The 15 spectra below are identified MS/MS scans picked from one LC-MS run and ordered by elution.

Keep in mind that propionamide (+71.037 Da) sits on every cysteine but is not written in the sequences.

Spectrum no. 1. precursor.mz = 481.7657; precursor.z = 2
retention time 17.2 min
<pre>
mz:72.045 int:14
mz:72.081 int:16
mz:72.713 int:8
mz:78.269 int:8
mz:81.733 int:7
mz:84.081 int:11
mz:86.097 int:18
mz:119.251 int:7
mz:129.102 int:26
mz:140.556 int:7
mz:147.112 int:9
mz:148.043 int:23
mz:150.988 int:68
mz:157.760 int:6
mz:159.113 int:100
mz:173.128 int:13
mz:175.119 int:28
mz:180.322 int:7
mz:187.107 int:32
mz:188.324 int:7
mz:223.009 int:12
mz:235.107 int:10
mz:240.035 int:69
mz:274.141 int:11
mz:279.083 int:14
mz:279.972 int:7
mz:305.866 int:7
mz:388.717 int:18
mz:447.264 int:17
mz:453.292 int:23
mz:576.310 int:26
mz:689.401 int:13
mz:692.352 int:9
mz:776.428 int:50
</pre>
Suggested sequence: SVSLEGSKR [almost certain]
Modifications: none; Monoisotopic mass: 961.5193 Da
Peak assignments: 175.119 is y1 +R, 447.264 is y4 +GSK, 576.310 is y5 +E, 689.401 is y6 +L, 776.428 is y7 +S, 388.717 is y7^2, 187.107 is b2 +SV, 274.141 is b3 +S, 159.113 is a2, 72.081 is imm(V), 84.081 is imm(K-NH3), 86.097 is imm(L/I)

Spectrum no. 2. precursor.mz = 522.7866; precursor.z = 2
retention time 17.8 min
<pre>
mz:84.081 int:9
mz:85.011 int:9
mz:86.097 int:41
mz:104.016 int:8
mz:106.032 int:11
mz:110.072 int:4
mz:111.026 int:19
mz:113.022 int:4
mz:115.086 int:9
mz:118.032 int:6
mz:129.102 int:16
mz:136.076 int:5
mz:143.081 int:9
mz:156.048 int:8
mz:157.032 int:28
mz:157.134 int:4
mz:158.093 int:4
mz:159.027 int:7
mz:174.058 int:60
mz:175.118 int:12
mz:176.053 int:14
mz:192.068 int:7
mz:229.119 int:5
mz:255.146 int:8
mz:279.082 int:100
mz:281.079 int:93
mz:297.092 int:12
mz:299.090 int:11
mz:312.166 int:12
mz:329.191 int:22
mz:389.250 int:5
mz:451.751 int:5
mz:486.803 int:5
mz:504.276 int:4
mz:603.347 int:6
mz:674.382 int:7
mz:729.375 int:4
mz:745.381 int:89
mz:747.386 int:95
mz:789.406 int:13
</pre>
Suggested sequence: AAIDAVDNKK [highly likely]
Modifications: none; Monoisotopic mass: 1043.5611 Da
Peak assignments: 389.250 is y3 +NKK, 504.276 is y4 +D, 603.347 is y5 +V, 674.382 is y6 +A, 789.406 is y7 +D, 451.751 is y8^2 +I, 143.081 is b2 +AA, 129.102 is y1-H2O, 115.086 is a2, 84.081 is imm(K-NH3), 86.097 is imm(L/I)

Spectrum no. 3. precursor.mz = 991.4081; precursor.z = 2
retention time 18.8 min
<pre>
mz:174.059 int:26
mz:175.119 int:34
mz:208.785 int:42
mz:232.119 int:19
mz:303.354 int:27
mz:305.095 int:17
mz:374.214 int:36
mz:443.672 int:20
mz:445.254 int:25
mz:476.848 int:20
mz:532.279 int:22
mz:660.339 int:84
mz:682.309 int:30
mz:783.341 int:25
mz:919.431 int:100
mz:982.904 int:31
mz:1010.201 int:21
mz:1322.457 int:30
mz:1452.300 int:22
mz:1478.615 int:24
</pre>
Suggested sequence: [Acetyl]-MENSDSNDKGSDQSAAQR [almost certain]
Modifications: acetylation on the N-terminus; Monoisotopic mass: 1980.8079 Da
Peak assignments: 175.119 is y1 +R, 374.214 is y3 +AQ, 445.254 is y4 +A, 532.279 is y5 +S, 660.339 is y6 +Q, 919.431 is y9 +GSD, 682.309 is y13^2, 783.341 is y15^2 +SD, 174.059 is b1 +[Acetyl]-M, 1322.457 is b12, 982.904 is prec-NH3^2

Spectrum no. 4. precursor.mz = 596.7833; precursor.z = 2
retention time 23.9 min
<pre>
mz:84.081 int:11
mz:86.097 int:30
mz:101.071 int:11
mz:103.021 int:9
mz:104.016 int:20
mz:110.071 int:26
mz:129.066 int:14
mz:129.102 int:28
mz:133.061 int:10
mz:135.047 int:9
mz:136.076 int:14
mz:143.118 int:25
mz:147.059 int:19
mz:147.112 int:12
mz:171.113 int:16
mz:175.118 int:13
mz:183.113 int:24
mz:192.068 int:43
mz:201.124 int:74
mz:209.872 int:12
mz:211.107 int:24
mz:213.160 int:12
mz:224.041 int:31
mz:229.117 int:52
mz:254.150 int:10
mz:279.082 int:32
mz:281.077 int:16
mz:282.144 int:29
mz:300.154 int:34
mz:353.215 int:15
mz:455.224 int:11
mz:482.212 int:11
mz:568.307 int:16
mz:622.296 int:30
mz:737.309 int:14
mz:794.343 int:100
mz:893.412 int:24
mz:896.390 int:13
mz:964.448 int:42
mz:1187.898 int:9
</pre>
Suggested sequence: EVAVGDSTGMAR [highly likely]
Modifications: none; Monoisotopic mass: 1191.5554 Da
Peak assignments: 175.118 is y1 +R, 622.296 is y6, 794.343 is y8 +GD, 893.412 is y9 +V, 964.448 is y10 +A, 229.117 is b2 +EV, 300.154 is b3 +A, 211.107 is b2-H2O, 282.144 is b3-H2O, 201.124 is a2, 143.118 is int VA-CO, 171.113 is int VA

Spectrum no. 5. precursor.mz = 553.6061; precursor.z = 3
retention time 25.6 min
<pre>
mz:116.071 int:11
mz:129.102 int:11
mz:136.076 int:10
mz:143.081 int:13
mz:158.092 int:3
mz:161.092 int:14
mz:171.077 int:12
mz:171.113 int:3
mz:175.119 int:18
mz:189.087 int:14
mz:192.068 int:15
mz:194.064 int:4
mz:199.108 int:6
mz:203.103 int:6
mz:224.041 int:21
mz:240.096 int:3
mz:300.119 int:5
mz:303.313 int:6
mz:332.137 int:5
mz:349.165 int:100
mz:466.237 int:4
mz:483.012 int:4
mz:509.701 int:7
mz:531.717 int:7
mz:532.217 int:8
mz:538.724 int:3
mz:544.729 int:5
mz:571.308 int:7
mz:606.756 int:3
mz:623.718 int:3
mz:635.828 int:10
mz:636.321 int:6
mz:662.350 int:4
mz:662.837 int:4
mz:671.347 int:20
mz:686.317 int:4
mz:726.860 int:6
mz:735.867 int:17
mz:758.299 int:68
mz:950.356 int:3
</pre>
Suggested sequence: STEAESILHSEGSRR [highly likely]
Modifications: none; Monoisotopic mass: 1657.8020 Da
Peak assignments: 175.119 is y1 +R, 571.308 is y10^2, 635.828 is y11^2 +E, 671.347 is y12^2 +A, 735.867 is y13^2 +E, 189.087 is b2 +ST, 158.092 is y1-NH3, 662.837 is y12-NH3^2, 726.860 is y13-H2O^2, 171.077 is b2-H2O, 300.119 is b3-H2O, 161.092 is a2

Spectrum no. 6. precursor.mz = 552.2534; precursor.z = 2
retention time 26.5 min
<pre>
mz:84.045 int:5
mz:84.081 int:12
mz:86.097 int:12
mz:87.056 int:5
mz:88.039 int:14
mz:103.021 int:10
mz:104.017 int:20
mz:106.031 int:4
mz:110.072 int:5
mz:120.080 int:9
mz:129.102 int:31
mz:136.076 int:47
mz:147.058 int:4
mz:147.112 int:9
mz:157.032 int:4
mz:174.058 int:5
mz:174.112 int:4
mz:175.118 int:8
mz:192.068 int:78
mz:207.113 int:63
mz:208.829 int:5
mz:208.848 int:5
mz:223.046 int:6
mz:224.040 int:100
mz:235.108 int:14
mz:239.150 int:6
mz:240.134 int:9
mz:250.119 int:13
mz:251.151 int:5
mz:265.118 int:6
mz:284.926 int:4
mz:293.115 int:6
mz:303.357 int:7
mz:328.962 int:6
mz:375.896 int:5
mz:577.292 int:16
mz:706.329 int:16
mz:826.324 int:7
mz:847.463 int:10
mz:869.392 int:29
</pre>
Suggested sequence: SFYETETAR [almost certain]
Modifications: none; Monoisotopic mass: 1102.4931 Da
Peak assignments: 175.118 is y1 +R, 577.292 is y5, 706.329 is y6 +E, 869.392 is y7 +Y, 235.108 is b2 +SF, 207.113 is a2, 84.045 is imm(E-H2O), 120.080 is imm(F), 136.076 is imm(Y)

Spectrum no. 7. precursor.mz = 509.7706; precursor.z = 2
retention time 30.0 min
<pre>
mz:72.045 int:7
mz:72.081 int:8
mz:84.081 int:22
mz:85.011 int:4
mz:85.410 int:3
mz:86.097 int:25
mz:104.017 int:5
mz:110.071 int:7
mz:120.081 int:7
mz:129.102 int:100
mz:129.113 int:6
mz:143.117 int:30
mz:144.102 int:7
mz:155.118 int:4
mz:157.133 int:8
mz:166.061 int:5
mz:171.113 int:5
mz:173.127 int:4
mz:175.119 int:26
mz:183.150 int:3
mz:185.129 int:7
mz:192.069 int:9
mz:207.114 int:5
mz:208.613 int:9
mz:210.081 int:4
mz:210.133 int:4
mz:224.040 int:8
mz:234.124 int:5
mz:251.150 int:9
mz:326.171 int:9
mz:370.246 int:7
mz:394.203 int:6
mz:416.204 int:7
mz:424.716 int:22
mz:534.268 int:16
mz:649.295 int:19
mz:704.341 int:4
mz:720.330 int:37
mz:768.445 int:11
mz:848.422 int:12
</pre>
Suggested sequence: GLKADLMDR [almost certain]
Modifications: none; Monoisotopic mass: 1017.5277 Da
Peak assignments: 175.119 is y1 +R, 534.268 is y4 +LMD, 649.295 is y5 +D, 720.330 is y6 +A, 848.422 is y7 +K, 424.716 is y7^2, 171.113 is b2 +GL, 370.246 is b4 +KA, 416.204 is y7-NH3^2, 143.117 is a2, 84.081 is imm(K-NH3), 86.097 is imm(L/I), 129.113 is imm(R)

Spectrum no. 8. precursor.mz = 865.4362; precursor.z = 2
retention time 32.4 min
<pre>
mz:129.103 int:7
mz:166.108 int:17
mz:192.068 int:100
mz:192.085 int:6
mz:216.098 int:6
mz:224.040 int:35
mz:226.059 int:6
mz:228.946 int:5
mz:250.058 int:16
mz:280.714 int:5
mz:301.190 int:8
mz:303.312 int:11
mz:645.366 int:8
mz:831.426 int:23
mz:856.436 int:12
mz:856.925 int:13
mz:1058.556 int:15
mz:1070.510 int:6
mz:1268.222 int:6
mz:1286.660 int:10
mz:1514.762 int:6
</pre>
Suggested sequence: QSEVDLNIGESTRPGK [highly likely]
Modifications: none; Monoisotopic mass: 1728.8642 Da
Peak assignments: 301.190 is y3 +PGK, 645.366 is y6 +STR, 831.426 is y8 +GE, 1058.556 is y10 +NI, 1286.660 is y12 +DL, 1514.762 is y14 +EV, 216.098 is b2 +QS, 129.103 is y1-H2O, 856.436 is prec-H2O^2, 856.925 is prec-NH3^2

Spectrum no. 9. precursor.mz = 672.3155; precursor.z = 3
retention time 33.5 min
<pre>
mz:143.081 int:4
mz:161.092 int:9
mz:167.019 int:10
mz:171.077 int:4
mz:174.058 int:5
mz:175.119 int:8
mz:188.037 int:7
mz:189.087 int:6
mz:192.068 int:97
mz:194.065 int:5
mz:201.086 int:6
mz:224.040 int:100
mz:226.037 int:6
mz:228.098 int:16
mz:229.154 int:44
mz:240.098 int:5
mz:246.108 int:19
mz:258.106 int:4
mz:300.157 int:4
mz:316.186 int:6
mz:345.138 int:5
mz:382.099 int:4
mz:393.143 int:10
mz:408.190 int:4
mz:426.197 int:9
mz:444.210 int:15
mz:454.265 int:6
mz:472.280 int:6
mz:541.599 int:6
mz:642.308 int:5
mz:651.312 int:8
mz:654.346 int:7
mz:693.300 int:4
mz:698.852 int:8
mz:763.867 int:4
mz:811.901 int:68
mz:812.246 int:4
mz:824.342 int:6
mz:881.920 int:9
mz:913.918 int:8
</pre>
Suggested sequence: TSGM[Oxidation]PEICQEYSGTLRR [highly likely]
Modifications: oxidation on M4; Monoisotopic mass: 2013.9248 Da
Peak assignments: 175.119 is y1 +R, 642.308 is y10^2, 698.852 is y11^2 +I, 811.901 is y13^2 +PE, 189.087 is b2 +TS, 246.108 is b3 +G, 393.143 is b4 +M[Oxidation], 171.077 is b2-H2O, 228.098 is b3-H2O, 426.197 is b5-CH4SO, 161.092 is a2

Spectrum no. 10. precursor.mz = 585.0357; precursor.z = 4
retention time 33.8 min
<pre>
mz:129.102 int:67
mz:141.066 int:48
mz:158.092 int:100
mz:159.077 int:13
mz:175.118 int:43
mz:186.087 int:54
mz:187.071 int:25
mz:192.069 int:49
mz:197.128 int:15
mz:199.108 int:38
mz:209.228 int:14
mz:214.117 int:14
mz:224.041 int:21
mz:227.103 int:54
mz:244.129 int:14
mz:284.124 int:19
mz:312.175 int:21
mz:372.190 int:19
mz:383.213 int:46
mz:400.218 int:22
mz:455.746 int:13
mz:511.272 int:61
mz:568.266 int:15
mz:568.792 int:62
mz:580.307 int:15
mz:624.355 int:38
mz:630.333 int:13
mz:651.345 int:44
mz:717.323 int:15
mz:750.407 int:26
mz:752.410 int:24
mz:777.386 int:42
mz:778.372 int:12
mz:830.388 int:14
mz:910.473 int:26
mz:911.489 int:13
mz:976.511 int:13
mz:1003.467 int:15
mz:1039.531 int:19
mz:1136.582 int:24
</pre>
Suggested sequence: NAGEIGEMKDGVPEGTQLQAHR [highly likely]
Modifications: none; Monoisotopic mass: 2336.1179 Da
Peak assignments: 175.118 is y1 +R, 312.175 is y2 +H, 383.213 is y3 +A, 511.272 is y4 +Q, 624.355 is y5 +L, 752.410 is y6 +Q, 910.473 is y8 +GT, 455.746 is y8^2, 1039.531 is y9 +E, 1136.582 is y10 +P, 568.792 is y10^2, 186.087 is b2 +NA, 158.092 is a2, 141.066 is int GT-H2O, 159.077 is int GT, 187.071 is int GE, 197.128 is int VP, 199.108 is int PE-CO, 227.103 is int PE, 244.129 is int KD, 284.124 is int PEG, 400.218 is int KDGV
Likely co-fragmented peptide: RKFSEEPEVAANFTK (3+), giving 580.307 is y5, 651.345 is y6, 750.407 is y7, 777.386 is b6, 976.511 is y9

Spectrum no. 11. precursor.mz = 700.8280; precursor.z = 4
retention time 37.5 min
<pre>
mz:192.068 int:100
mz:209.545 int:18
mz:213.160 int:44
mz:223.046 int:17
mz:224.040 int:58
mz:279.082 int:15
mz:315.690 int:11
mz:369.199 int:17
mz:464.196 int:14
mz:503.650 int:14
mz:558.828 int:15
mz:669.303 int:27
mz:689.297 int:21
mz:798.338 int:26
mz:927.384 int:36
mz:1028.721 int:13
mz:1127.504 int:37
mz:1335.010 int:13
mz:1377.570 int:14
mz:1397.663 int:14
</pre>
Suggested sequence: VIAADKDEGPNAELSYSIEEGNEHGR [highly likely]
Modifications: none; Monoisotopic mass: 2799.2947 Da
Peak assignments: 369.199 is y3 +HGR, 669.303 is y6 +GNE, 798.338 is y7 +E, 927.384 is y8 +E, 464.196 is y8^2, 1127.504 is y10 +SI, 1377.570 is y12 +SY, 689.297 is y12^2, 213.160 is b2 +VI

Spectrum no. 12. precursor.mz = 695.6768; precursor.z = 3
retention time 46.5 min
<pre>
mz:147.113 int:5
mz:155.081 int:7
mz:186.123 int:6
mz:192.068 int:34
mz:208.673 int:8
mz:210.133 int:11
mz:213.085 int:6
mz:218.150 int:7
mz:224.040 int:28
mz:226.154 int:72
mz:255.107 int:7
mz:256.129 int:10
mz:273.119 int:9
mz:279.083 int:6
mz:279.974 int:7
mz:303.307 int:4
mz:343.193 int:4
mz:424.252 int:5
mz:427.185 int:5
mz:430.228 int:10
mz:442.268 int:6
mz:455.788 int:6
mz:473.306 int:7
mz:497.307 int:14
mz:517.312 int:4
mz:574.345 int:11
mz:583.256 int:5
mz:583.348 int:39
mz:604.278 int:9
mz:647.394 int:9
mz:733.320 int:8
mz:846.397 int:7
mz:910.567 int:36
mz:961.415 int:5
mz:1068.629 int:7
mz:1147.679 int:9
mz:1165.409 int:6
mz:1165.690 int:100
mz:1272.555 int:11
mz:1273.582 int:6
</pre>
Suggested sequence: GTNVDVKVPDVDLECPDAK [highly likely]
Modifications: only the fixed ones; Monoisotopic mass: 2084.0096 Da
Peak assignments: 147.113 is y1 +K, 218.150 is y2 +A, 430.228 is y4 +PD, 604.278 is y5 +C, 733.320 is y6 +E, 846.397 is y7 +L, 961.415 is y8 +D, 1272.555 is y11 +PDV, 273.119 is b3 +GTN, 255.107 is b3-H2O

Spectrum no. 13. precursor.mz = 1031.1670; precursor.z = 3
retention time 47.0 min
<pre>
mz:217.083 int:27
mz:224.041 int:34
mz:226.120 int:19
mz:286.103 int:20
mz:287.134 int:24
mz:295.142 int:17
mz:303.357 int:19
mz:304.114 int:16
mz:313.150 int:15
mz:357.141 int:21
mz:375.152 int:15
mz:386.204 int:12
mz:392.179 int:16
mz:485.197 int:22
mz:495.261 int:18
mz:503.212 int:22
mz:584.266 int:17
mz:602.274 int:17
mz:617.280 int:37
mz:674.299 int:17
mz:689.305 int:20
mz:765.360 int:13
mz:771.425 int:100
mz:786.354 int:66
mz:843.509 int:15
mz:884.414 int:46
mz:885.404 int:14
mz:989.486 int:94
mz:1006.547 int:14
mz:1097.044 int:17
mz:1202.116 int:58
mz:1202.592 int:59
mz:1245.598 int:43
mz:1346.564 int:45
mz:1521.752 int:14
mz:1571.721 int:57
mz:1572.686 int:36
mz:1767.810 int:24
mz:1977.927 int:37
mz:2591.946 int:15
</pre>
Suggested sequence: SESAQVSPNTIPLPVPQPNTCKDNGPCR [highly likely]
Modifications: only the fixed ones; Monoisotopic mass: 3090.4863 Da
Peak assignments: 617.280 is y5, 1571.721 is y13, 1767.810 is y15 +PV, 884.414 is y15^2, 1977.927 is y17 +PL, 989.486 is y17^2, 1202.116 is y21^2, 1245.598 is y22^2 +S, 217.083 is b2 +SE, 304.114 is b3 +S, 375.152 is b4 +A, 503.212 is b5 +Q, 602.274 is b6 +V, 689.305 is b7 +S, 786.354 is b8 +P, 286.103 is b3-H2O, 357.141 is b4-H2O, 485.197 is b5-H2O, 584.266 is b6-H2O, 226.120 is int PQ, 287.134 is int SAQ, 295.142 is int PNT-H2O, 313.150 is int PNT, 386.204 is int SAQV

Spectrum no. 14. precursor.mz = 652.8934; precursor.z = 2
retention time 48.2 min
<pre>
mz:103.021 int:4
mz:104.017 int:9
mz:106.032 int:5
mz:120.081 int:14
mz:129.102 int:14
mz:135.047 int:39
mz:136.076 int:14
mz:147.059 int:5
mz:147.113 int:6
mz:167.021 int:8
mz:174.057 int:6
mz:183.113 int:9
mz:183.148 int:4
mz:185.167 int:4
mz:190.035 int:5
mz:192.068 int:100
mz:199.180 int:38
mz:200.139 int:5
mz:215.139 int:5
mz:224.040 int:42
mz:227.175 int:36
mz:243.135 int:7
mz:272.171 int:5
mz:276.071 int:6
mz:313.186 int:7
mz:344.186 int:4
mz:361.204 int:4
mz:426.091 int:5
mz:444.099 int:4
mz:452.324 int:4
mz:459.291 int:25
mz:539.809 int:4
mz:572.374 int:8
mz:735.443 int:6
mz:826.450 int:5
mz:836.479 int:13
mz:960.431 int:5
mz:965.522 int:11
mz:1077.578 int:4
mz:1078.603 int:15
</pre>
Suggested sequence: LLLETYLPSKK [almost certain]
Modifications: none; Monoisotopic mass: 1303.7751 Da
Peak assignments: 147.113 is y1 +K, 459.291 is y4 +PSK, 572.374 is y5 +L, 735.443 is y6 +Y, 836.479 is y7 +T, 965.522 is y8 +E, 1078.603 is y9 +L, 539.809 is y9^2, 227.175 is b2 +LL, 129.102 is y1-H2O, 199.180 is a2, 313.186 is int PSK, 136.076 is imm(Y)

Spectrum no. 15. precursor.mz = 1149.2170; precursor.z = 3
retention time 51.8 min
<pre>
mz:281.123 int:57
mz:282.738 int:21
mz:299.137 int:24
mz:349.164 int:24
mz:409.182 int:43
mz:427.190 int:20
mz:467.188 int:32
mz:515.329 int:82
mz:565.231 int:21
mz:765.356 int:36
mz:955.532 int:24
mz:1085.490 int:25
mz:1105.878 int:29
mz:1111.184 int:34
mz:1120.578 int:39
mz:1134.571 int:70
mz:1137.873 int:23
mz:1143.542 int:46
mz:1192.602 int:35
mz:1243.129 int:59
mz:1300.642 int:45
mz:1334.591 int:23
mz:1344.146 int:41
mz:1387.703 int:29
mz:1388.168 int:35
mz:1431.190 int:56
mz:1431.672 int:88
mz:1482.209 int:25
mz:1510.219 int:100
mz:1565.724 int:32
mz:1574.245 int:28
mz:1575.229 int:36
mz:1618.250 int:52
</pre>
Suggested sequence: NPSQGTSSSDTGSNSESSGSGQRPPTIVLDLQVR [highly likely]
Modifications: none; Monoisotopic mass: 3444.6353 Da
Peak assignments: 515.329 is y4, 955.532 is y18^2, 1120.578 is y21^2 +NSE, 1192.602 is y23^2 +GS, 1243.129 is y24^2 +T, 1300.642 is y25^2 +D, 1344.146 is y26^2 +S, 1387.703 is y27^2 +S, 1431.190 is y28^2 +S, 1510.219 is y30^2 +GT, 1574.245 is y31^2 +Q, 299.137 is b3 +NPS, 427.190 is b4 +Q, 1565.724 is y31-NH3^2, 281.123 is b3-H2O, 409.182 is b4-H2O, 467.188 is b5-NH3, 1143.542 is prec-NH3^3

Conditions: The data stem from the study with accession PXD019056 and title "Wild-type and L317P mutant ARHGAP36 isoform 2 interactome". Sampled organism(s): Mus musculus. The study asks which proteins preferentially bind active ARHGAP36 isoform 2, a Gli-activating GAP-like protein. NIH-3T3 fibroblasts were retrovirally transduced with LAP-tagged wild-type or inactive L317P mutant ARHGAP36, and interactors were isolated by tandem affinity purification and compared by spectral counting. Recorded for this sample: strain: NIH-3T3; material: fibroblast cells; treatment: retroviral transduction of ARHGAP36-LAP; time: 24 hours after transduction; medium: DMEM with 10% calf serum; extract: LAP tandem affinity purification (anti-GFP and S-protein beads), on-bead digest. Digestion protease: trypsin.